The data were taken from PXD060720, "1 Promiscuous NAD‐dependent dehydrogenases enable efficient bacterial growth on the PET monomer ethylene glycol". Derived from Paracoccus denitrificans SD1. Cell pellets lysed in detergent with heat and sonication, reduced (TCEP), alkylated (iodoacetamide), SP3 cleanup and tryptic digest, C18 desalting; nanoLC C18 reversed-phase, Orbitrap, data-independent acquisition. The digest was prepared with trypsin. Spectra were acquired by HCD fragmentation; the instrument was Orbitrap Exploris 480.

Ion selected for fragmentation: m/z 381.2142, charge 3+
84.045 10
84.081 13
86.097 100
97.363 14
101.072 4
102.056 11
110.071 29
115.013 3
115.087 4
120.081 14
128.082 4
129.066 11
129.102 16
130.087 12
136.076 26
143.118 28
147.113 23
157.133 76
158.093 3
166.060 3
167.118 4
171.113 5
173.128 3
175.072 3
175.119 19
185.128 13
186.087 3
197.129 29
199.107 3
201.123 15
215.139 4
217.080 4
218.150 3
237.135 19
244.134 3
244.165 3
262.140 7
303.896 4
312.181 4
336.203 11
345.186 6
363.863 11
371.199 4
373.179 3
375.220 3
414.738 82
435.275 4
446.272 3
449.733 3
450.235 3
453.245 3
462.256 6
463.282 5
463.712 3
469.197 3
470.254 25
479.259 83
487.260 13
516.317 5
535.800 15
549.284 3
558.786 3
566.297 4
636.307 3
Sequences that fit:
* VHVVASSSIDK (90%)
Modifications: none | Theoretical neutral mass: 1140.6139 Da | Intensity explained: 30% | From protein: Short-chain dehydrogenase/reductase SDR (Pden_0479, A1AZ97) | Location: 33-43 | Protein's organism: Paracoccus denitrificans | Observed mass: 1140.621 Da | Order not fixed by the main ion series: V1-H2
Fragment matches:
| m/z | ion |
|---|---|
| 147.113 | y1 +K |
| 262.140 | y2 +D |
| 375.220 | y3 +I |
| 462.256 | y4 +S |
| 549.284 | y5 +S |
| 636.307 | y6 +S |
| 453.245 | y9^2 +VVA |
| 237.135 | b2 +VH |
| 336.203 | b3 +V |
| 435.275 | b4 +V |
| 129.102 | y1-H2O |
| 130.087 | y1-NH3 |
| 244.134 | y2-H2O |
| 84.081 | imm K-NH3 |
| 86.097 | imm L/I |
| 110.071 | imm H |